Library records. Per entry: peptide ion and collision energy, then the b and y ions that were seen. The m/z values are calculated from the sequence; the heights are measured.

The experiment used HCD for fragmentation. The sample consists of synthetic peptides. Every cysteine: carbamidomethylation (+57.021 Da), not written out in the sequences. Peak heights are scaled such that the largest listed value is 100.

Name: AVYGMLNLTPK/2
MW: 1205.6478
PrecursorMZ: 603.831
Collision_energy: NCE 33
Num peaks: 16
147.113 13 y1
171.113 39 b2
244.166 53 y2
334.176 4 b3
345.213 30 y3
391.198 7 b4
408.736 3 y7(2+)
458.297 8 y4
518.778 7 y9(2+)
522.238 2 b5
572.340 25 y5
685.424 42 y6
816.465 27 y7
862.449 2 b8
873.486 100 y8
1036.550 86 y9

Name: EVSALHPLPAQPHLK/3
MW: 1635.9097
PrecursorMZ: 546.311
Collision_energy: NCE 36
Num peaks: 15
147.113 11 y1
229.118 12 b2
247.658 5 y4(2+)
260.197 14 y2
395.732 16 y7(2+)
397.256 18 y3
494.309 100 y4
508.282 3 b10(2+)
569.330 9 y10(2+)
622.367 4 y5
693.404 17 y6
704.907 10 y13(2+)
790.457 78 y7
903.541 6 y8
1000.594 74 y9

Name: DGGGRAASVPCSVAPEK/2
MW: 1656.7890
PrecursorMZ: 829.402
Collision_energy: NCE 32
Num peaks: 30
147.113 12 y1
276.155 6 y2
373.208 100 y3
386.191 1 b9(2+)
434.717 2 b10(2+)
443.200 2 b5
444.245 34 y4
514.237 1 b6
514.733 3 b11(2+)
543.314 3 y5
558.249 6 b12(2+)
585.274 4 b7
607.783 1 b13(2+)
630.346 3 y6
643.301 2 b14(2+)
672.306 4 b8
743.378 11 y15(2+)
771.374 52 b9
771.888 43 y16(2+)
790.376 2 y7
868.427 1 b10
887.429 25 y8
986.498 2 y9
1028.458 4 b11
1073.530 3 y10
1115.490 8 b12
1144.567 2 y11
1214.558 18 b13
1285.595 58 b14
1511.691 3 b16

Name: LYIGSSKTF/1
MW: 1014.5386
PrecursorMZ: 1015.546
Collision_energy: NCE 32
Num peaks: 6
277.155 100 b2
395.229 54 y3
626.314 56 y6
739.398 49 y7
749.419 29 b7
850.467 64 b8

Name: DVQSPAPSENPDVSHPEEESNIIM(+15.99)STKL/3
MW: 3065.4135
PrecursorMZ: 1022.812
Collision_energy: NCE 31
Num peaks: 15
215.103 35 b2
260.197 16 y2
343.161 89 b3
430.193 51 b4
448.277 14 y4
595.312 17 y5
598.283 14 b6
915.451 16 y16(2+)
1021.491 23 y18(2+)
1078.512 20 y19(2+)
1143.034 19 y20(2+)
1235.076 100 y22(2+)
1270.595 26 y23(2+)
1319.121 69 y24(2+)
1506.736 41 y13

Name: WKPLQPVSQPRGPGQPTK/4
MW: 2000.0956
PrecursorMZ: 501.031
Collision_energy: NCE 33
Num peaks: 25
147.113 12 y1
248.160 3 y2
263.163 4 b4(2+)
315.182 5 b2
327.192 6 b5(2+)
345.213 26 y3
375.719 2 b6(2+)
450.249 14 y13(3+)
469.264 15 y9(2+)
525.318 1 b4
530.293 1 y5
533.294 4 y10(2+)
562.981 1 y16(3+)
576.810 55 y11(2+)
605.679 4 y17(3+)
626.344 20 y12(2+)
627.346 5 y6
653.377 5 b5
674.870 100 y13(2+)
684.367 3 y7
738.900 1 y14(2+)
843.968 2 y16(2+)
877.478 1 b16(2+)
937.521 12 y9
1152.612 7 y11

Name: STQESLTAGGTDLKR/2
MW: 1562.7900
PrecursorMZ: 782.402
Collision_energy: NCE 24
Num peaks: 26
175.119 15 y1
189.087 3 b2
303.214 5 y2
317.146 9 b3
416.298 15 y3
446.188 24 b4
531.325 3 y4
533.220 13 b5
559.812 8 y11(2+)
624.333 8 y12(2+)
632.373 5 y5
646.304 12 b6
688.362 50 y13(2+)
689.394 17 y6
738.886 10 y14(2+)
746.416 78 y7
747.352 6 b7
817.453 68 y8
818.389 6 b8
918.500 100 y9
1031.584 32 y10
1118.616 40 y11
1148.507 6 b12
1247.659 27 y12
1375.718 4 y13
1389.686 3 b14